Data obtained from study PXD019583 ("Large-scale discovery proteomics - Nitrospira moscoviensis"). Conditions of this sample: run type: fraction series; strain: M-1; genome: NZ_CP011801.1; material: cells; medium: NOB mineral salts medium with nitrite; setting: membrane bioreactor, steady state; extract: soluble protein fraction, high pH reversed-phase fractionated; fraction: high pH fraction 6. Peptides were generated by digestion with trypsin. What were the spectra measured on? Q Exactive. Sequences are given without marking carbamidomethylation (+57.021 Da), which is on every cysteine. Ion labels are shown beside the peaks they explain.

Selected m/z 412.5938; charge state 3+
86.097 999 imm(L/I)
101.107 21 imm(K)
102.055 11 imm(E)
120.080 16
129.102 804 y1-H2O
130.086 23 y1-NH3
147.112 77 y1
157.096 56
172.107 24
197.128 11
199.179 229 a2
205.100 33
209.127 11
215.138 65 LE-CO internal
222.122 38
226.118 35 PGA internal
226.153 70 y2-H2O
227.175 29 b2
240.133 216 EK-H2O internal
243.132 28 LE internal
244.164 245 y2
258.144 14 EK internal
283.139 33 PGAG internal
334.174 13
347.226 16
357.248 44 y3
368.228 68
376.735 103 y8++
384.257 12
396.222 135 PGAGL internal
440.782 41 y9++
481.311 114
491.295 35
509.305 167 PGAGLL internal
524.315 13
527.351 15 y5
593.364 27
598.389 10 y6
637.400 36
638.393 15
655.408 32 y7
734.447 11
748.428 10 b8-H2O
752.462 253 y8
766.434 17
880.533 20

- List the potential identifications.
  LLEKPGAGLLPK
Match probability: 99%